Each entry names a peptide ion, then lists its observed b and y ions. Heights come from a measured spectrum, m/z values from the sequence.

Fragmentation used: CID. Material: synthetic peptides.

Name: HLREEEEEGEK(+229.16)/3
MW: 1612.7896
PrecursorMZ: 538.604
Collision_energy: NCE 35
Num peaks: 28
251.150 7 b2
253.163 1 y2++
268.651 1 b4++
281.674 2 y3++
333.172 9 b5++
346.195 1 y4++
376.276 55 y1
397.693 20 b6++
407.251 2 b3
410.716 1 y5++
462.215 65 b7++
475.237 2 y6++
505.318 22 y2
526.736 100 b8++
555.247 33 b9++
562.340 81 y3
604.280 1 y8++
619.768 40 b10++
665.337 4 b5
682.331 37 y9++
691.382 21 y4
738.873 24 y10++
794.379 7 b6
820.425 4 y5
923.422 10 b7
949.468 2 y6
1052.464 2 b8
1109.486 1 b9

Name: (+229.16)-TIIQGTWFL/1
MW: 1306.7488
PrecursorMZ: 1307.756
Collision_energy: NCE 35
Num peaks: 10
444.302 48 b2
557.386 69 b3
685.445 83 b4
742.466 41 b5
751.377 3 y6
843.514 100 b6
864.461 3 y7
977.545 1 y8
1029.593 87 b7
1176.661 62 b8

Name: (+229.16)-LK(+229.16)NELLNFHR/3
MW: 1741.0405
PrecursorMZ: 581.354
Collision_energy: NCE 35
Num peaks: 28
175.119 12 y1
230.127 18 y3++
312.178 4 y2
343.254 6 b1
343.690 2 y5++
350.760 9 b2++
407.781 9 b3++
459.246 7 y3
464.754 3 y7++
472.302 66 b4++
521.775 2 y8++
528.845 46 b5++
573.289 9 y4
585.387 8 b6++
642.408 100 b7++
686.373 17 y5
700.512 30 b2
715.942 76 b8++
784.472 64 b9++
799.457 21 y6
814.555 1 b3
928.500 4 y7
943.598 2 b4
1042.543 5 y8
1056.682 2 b5
1169.766 2 b6
1283.809 2 b7
1430.877 5 b8

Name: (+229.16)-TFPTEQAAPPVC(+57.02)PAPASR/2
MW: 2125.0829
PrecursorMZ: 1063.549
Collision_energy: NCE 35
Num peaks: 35
331.218 8 b1
430.241 8 y4
477.745 3 y9++
478.286 26 b2
501.278 2 y5
561.790 1 y11++
575.339 2 b3
598.331 17 y6
676.387 4 b4
725.859 3 y14++
758.361 20 y7
776.383 2 y15++
805.429 27 b5
824.909 4 y16++
857.430 4 y8
898.443 6 y17++
933.488 24 b6
954.483 10 y9
1004.525 59 b7
1051.535 100 y10
1075.562 65 b8
1122.572 24 y11
1172.615 7 b9
1193.609 18 y12
1269.668 1 b10
1321.668 14 y13
1368.736 12 b11
1450.711 8 y14
1528.767 5 b12
1551.758 4 y15
1648.811 37 y16
1696.857 3 b14
1795.880 6 y17
1864.947 2 b16
1951.979 4 b17

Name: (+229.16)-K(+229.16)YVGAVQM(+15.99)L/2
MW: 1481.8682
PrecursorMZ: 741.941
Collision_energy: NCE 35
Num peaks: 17
279.137 5 y2
407.196 4 y3
453.794 4 b4++
489.313 15 b5++
506.264 2 y4
538.847 33 b6++
587.428 10 b1
602.876 100 b7++
634.323 3 y6
676.394 66 b8++
750.491 7 b2
849.560 21 b3
896.455 3 y8
906.581 6 b4
977.618 19 b5
1076.687 43 b6
1204.745 18 b7

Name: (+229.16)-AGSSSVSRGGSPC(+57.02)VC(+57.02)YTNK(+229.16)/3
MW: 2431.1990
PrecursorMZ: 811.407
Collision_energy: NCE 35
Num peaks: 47
301.207 15 b1
358.229 10 b2
376.276 35 y1
377.718 5 y4++
445.261 15 b3
457.734 10 y5++
481.267 25 b8++
490.319 40 y2
509.778 5 b9++
532.293 10 b4
538.288 10 b10++
581.804 20 b11++
587.283 15 y7++
591.366 80 y3
619.325 30 b5
630.331 5 b12++
635.810 35 y8++
679.326 10 y9++
707.836 15 y10++
710.346 60 b13++
718.393 45 b6
736.347 20 y11++
754.430 80 y4
759.880 65 b14++
839.896 55 b15++
857.914 5 y13++
907.448 50 y14++
914.460 85 y5
921.427 30 b16++
950.964 40 y15++
961.526 15 b8
971.951 15 b17++
994.480 20 y16++
1013.529 40 y6
1018.548 10 b9
1028.973 80 b18++
1037.996 75 y17++
1066.507 100 y18++
1075.569 10 b10
1162.601 15 b11
1173.559 10 y7
1270.612 35 y8
1357.644 5 y9
1419.685 5 b13
1471.687 15 y11
1518.753 10 b14
1900.921 5 y15